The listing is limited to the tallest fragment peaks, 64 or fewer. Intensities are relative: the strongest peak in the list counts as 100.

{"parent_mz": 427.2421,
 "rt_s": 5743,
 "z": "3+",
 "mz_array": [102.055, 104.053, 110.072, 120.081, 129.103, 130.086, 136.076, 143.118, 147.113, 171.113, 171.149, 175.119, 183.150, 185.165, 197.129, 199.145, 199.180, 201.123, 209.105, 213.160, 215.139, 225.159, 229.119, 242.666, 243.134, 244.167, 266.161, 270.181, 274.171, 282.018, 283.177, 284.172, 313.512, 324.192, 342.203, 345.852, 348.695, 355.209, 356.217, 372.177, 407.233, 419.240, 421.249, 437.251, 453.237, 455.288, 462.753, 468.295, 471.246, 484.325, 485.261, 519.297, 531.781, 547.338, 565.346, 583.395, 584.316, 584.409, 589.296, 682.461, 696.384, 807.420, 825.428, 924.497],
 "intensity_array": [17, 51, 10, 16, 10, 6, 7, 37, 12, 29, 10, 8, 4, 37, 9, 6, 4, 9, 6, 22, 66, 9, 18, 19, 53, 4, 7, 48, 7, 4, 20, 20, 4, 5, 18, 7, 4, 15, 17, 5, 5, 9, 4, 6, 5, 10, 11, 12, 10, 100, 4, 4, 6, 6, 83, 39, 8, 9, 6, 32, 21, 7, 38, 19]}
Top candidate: LQ[Deamidated]IVEMPLAHK, probability 99%
Modifications: deamidation on Q2 | Share of listed intensity explained: 58% | Cleavages seen: 9 of 10 | From protein: Serpin H1 (SERPINH1, P50454) | Protein's organism: Homo sapiens | Order not shown by the fragments: L1-Q2
Peak identities: y5+ = 565.346, a2+ = 215.139, b2+ = 243.134, imm M = 104.053, y7+ = 825.428, int(IV-CO) = 185.165, int(IV) = 213.160, y6+ = 696.384, y2+ = 284.172, y5++ = 283.177, y8+ = 924.497, int(VE) = 229.119, int(Q[Deamidated]IV) = 342.203, imm E = 102.055, b3+ = 356.217, y3+ = 355.209, y1+ = 147.113, y4+ = 468.295, y8++ = 462.753, b4+ = 455.288, int(Q[Deamidated]IVE) = 471.246, imm H = 110.072, y1-H2O+ = 129.103, int(PLAH) = 419.240, int(VE-CO) = 201.123, y7-H2O+ = 807.420, y2-H2O+ = 266.161, int(AH) = 209.105, y1-NH3+ = 130.086, y9++ = 519.297, y6++ = 348.695

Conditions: The biological source of the sample is Homo sapiens. Recorded for this sample: material: glioblastoma cell line cells. These are HCD spectra.